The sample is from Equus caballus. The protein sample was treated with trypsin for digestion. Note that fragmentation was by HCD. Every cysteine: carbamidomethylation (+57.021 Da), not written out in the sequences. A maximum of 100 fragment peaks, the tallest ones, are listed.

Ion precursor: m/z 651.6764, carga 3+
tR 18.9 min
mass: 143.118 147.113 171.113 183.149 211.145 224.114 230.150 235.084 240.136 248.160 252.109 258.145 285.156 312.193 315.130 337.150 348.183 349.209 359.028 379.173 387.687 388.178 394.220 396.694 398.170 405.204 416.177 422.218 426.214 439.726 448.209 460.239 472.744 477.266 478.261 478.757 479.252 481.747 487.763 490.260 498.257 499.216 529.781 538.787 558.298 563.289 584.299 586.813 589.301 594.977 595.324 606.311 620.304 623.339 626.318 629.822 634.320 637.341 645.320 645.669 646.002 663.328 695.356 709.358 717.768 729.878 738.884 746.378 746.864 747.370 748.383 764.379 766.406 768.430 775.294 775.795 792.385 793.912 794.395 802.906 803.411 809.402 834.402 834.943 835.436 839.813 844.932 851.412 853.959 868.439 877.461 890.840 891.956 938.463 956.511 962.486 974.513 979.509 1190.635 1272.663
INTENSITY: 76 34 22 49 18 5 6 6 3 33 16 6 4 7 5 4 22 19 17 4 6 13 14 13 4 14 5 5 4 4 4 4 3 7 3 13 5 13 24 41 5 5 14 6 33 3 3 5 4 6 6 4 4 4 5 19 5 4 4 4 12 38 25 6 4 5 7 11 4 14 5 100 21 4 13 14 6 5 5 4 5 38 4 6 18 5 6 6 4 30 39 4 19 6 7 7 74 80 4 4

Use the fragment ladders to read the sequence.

The precursor is at m/z 651.6764, its charge is 3+, and its neutral mass is 1952.007 Da.

Here is the y series, read from the C-terminus and starting from water plus a proton (19.018):
y1 147.113: +128.095 = K
y2 248.160: +101.047 = T
y3 349.209: +101.049 = T
y4 477.266: +128.057 = Q
y5 606.311: +129.045 = E
y6 663.328: +57.017 = G
y8 877.461: +214.133 = maybe L/I + T; order not shown
y9 974.513: +97.052 = P
The whole peptide (MH+) lies 978.50 above the last y ion, matching an open gap

Here is the b series, read from the N-terminus and starting from a proton (1.007):
b2 171.113: +170.106 = maybe A + V, or G + L/I; order not shown
b3 285.156: +114.043 = N
b4 422.218: +137.062 = H
b 764.379: +342.161 = maybe R + W; order not shown
b 851.412: +87.033 = S
b 979.509: +128.097 = K

These steps get as far as [170.106 Da]NH[342.161 Da]SKP[214.133 Da]GEQTTK, leaving the gaps open.

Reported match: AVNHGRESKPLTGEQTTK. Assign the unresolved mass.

The gap of 170.106 is AV, calculated 170.106.
The gap of 342.161 is GRE, calculated 342.165.
The gap of 214.133 is LT, calculated 214.132.
Whole peptide: calculated 1952.008 Da, measured 1952.007.

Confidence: 99%
Annotation: {"143.12": "a2", "147.11": "y1", "171.11": "b2", "183.15": "PL-CO internal", "211.15": "PL internal", "224.11": "NH-CO internal", "230.15": "y2-H2O", "248.16": "y2", "252.11": "NH internal", "285.16": "b3", "312.19": "PLT internal", "315.13": "GEQ internal", "349.21": "y3", "394.22": "a4", "416.18": "TGEQ internal", "422.22": "b4", "426.21": "b8²⁺", "460.24": "y4-NH3", "477.27": "y4", "478.76": "y9-H2O²⁺", "479.25": "y9-NH3²⁺", "481.75": "b9-NH3²⁺", "487.76": "y9²⁺", "490.26": "b9²⁺", "498.26": "PLTGE internal", "529.78": "b10-H2O²⁺", "538.79": "b10²⁺", "586.81": "b11-NH3²⁺", "594.98": "y16³⁺", "595.32": "b11²⁺", "606.31": "y5", "626.32": "PLTGEQ internal", "637.34": "b12-NH3²⁺", "645.32": "y6-H2O", "645.67": "parent-H2O³⁺", "646.00": "parent-NH3³⁺", "663.33": "y6", "729.88": "b14-H2O²⁺", "738.88": "b14²⁺", "746.38": "b7-H2O", "764.38": "b7", "766.41": "y14²⁺", "793.91": "b15-H2O²⁺", "794.40": "b15-NH3²⁺", "802.91": "b15²⁺", "803.41": "b15²⁺ M+1", "834.94": "y15²⁺", "844.93": "b16-NH3²⁺", "851.41": "b8", "877.46": "y8", "891.96": "y16²⁺", "956.51": "y9-H2O", "962.49": "b9-NH3", "974.51": "y9", "979.51": "b9", "1272.66": "b12-H2O"}